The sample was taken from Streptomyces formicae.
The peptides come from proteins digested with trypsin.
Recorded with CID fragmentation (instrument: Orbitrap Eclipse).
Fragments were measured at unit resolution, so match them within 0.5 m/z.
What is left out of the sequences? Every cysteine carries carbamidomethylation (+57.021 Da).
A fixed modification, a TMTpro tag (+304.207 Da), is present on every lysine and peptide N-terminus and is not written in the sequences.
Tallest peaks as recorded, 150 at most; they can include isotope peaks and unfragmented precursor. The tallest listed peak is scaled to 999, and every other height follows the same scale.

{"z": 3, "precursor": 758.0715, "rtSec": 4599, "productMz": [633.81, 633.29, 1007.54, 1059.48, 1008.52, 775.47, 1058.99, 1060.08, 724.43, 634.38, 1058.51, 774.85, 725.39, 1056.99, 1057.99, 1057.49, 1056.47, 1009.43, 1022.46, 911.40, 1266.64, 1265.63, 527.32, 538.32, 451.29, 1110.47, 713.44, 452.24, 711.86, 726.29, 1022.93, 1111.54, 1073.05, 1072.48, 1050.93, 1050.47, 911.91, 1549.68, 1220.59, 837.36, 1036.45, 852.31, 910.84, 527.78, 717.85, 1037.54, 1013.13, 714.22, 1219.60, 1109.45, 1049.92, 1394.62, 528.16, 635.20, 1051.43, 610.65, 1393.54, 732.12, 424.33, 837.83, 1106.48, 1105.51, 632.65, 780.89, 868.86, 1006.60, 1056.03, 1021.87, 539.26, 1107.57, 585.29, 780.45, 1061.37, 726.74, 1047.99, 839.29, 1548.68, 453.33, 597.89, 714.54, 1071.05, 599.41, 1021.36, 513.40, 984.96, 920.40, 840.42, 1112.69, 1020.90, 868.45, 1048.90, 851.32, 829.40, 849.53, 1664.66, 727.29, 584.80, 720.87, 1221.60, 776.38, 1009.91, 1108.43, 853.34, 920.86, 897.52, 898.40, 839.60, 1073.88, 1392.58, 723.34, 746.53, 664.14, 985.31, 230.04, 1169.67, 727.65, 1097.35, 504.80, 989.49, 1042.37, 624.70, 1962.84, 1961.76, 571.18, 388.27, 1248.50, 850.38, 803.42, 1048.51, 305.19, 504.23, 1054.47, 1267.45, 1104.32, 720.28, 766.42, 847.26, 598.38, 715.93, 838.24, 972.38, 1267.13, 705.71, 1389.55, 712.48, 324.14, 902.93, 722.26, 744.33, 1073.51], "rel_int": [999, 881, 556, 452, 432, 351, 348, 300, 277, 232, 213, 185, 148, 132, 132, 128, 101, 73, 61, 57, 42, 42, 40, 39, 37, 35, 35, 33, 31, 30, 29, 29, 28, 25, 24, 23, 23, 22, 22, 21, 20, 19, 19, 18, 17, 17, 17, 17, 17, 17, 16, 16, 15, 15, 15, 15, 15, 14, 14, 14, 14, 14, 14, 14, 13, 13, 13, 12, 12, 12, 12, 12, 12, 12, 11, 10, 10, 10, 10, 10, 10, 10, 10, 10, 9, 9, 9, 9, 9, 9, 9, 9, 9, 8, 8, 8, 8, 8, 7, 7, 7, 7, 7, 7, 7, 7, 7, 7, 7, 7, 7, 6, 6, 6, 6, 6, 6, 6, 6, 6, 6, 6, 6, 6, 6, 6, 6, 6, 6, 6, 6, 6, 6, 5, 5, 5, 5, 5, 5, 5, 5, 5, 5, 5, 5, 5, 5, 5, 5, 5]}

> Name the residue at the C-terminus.
Residue: lysine (K).

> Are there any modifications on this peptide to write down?
None to report.

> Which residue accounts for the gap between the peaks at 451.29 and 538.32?
Subtraction gives 87.03, which matches the residue mass of serine (S) (87.03).

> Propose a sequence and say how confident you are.
FFNPSRPDPADWSK
Confidence: almost certain, 99%

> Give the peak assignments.
451.29 is y1, 538.32 is y2, 724.43 is y3, 1007.54 is y6, 837.36 is y12++, 713.44 is b3, 527.32 is b6++, 1265.63 is b8, 633.81 is b8++, 774.85 is b11++, 911.91 is b13++, 1036.45 is b6-NH3, 539.26 is y2 13C, 725.39 is y3 13C, 1008.52 is y6 13C, 1266.64 is b8 13C

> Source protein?
Secreted tripeptidyl aminopeptidase (KY5_2903c, A0A291Q868), residues 140 to 153.

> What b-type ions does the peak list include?
b3, b6, b8, b11 and b13.

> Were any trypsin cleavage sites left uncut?
Zero.